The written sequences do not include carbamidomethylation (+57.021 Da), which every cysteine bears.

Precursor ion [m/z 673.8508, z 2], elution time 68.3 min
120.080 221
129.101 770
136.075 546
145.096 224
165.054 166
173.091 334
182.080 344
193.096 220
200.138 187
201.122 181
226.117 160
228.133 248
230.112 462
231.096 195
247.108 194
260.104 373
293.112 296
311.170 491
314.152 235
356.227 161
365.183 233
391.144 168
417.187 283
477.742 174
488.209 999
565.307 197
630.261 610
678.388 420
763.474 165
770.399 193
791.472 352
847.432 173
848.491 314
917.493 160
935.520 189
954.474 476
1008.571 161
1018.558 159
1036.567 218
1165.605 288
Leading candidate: RPPDVLLGSTEY
Confidence in the match: 99%
Calculated monoisotopic mass: 1345.6878 Da
Intensity explained: 31%
Backbone bonds with an ion: 7 of 11
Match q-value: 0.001
Precursor neutral mass: 1345.687 Da
Annotated peaks: [(136.075, "imm. Y"), (182.080, "y1"), (293.112, "y2-H2O"), (565.307, "b5"), (678.388, "b6"), (763.474, "a7"), (791.472, "b7"), (848.491, "b8"), (935.520, "b9"), (1008.571, "a10"), (1018.558, "b10-H2O"), (1036.567, "b10"), (1165.605, "b11")]

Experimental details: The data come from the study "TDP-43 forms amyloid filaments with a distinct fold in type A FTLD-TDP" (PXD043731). Source species: Homo sapiens. The proteins underwent chymotrypsin digestion. Acquisition details: instrument Orbitrap Eclipse, fragmentation HCD.